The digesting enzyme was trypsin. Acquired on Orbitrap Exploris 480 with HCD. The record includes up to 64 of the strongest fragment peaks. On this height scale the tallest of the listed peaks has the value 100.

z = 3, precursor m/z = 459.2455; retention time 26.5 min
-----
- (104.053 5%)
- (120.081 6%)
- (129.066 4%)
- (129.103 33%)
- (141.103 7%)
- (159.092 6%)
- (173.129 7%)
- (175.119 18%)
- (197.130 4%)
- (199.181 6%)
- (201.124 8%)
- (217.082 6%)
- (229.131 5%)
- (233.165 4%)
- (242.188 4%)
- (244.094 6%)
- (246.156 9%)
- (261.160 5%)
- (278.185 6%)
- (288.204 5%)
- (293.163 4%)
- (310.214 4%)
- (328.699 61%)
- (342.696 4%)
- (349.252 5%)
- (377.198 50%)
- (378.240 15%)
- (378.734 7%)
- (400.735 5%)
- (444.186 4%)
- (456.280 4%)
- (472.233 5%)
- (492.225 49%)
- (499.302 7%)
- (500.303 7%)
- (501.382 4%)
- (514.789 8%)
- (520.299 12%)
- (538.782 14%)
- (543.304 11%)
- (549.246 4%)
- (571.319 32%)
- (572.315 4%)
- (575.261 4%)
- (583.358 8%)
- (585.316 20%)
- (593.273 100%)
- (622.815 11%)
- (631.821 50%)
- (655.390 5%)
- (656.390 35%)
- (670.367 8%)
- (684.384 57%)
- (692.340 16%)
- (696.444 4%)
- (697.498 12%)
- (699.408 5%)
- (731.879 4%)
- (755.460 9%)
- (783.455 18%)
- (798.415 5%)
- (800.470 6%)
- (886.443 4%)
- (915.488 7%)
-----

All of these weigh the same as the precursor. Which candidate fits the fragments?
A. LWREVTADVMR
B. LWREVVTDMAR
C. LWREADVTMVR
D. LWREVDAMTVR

Answer B: LWREVVTDMAR. Matched fragment ions of the b and y series: 9 for A, 13 for B, 6 for C and 9 for D.

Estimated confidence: very strong
Annotation: M immonium at 104.053; W immonium at 159.092; int. VT-28 at 173.129; y1 at 175.119; int. VT at 201.124; int. TD at 217.082; y2-17 at 229.131; y2 at 246.156; b4^2+ at 293.163; b5^2+ at 342.696; y3 at 377.198; int. WRE at 472.233; y4 at 492.225; y9^2+ at 538.782; y5-18 at 575.261; b4 at 585.316; y5 at 593.273; y10-18^2+ at 622.815; y10^2+ at 631.821; a5 at 656.390; b5 at 684.384; y6 at 692.340; a6 at 755.460; b6 at 783.455